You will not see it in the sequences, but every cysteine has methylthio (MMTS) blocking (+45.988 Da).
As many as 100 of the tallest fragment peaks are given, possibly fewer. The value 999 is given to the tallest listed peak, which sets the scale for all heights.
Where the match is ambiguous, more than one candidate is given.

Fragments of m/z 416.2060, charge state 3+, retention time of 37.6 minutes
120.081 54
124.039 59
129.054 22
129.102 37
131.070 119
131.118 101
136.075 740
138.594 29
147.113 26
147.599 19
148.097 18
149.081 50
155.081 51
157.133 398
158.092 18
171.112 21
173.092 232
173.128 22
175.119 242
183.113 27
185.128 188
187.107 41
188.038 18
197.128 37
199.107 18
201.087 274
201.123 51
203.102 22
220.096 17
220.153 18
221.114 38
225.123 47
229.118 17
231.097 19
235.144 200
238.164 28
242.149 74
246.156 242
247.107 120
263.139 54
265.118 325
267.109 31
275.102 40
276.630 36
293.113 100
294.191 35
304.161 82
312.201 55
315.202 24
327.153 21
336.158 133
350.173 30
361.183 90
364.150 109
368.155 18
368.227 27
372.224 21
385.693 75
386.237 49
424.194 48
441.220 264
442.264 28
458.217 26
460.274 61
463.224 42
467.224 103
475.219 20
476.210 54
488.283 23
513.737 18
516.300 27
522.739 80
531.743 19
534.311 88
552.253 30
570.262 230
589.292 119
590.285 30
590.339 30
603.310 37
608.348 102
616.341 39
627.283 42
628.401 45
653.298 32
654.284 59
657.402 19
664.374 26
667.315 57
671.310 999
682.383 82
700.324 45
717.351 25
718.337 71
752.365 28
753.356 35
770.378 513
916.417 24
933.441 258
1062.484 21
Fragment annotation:
175.12	y(1) +R
304.16	y(2) +E
441.22	y(3) +H
221.11	y(3)^2+
570.26	y(4) +E
671.31	y(5) +T
336.16	y(5)^2+
770.38	y(6) +V
385.69	y(6)^2+
933.44	y(7) +Y
467.22	y(7)^2+
1062.48	y(8) +E
531.74	y(8)^2+
185.13	b(2) +LA
158.09	y(1)-NH3
424.19	y(3)-NH3
552.25	y(4)-H2O
276.63	y(4)-H2O^2+
653.30	y(5)-H2O
654.28	y(5)-NH3
327.15	y(5)-H2O^2+
752.37	y(6)-H2O
753.36	y(6)-NH3
916.42	y(7)-NH3
458.22	y(7)-H2O^2+
522.74	y(8)-H2O^2+
463.22	b(8)-H2O^2+
157.13	a(2)
173.09	internal-AE-CO
173.13	internal-VT-CO
183.11	internal-VT-H2O
201.09	internal-AE
201.12	internal-VT
203.10	internal-TE-CO
231.10	internal-TE
235.14	internal-YV-CO
263.14	internal-YV
265.12	internal-EY-CO
267.11	internal-EH
275.10	internal-EY-H2O
293.11	internal-EY
364.15	internal-AEY
368.16	internal-TEH
136.08	Imm-Y
Leading candidate: LAEYVTEHER (prob. 0.99)
Precursor mass error: -2.2 ppm
Share of listed intensity explained: 70%
Cleavages seen: 8 of 9
Species: Marchantia polymorpha
Observed mass: 1245.596 Da
Order not fixed by the main ion series: L1-A2

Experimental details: Species of origin: Marchantia polymorpha. Protease used: trypsin. Note that the data were acquired on Orbitrap Exploris 480 with HCD fragmentation.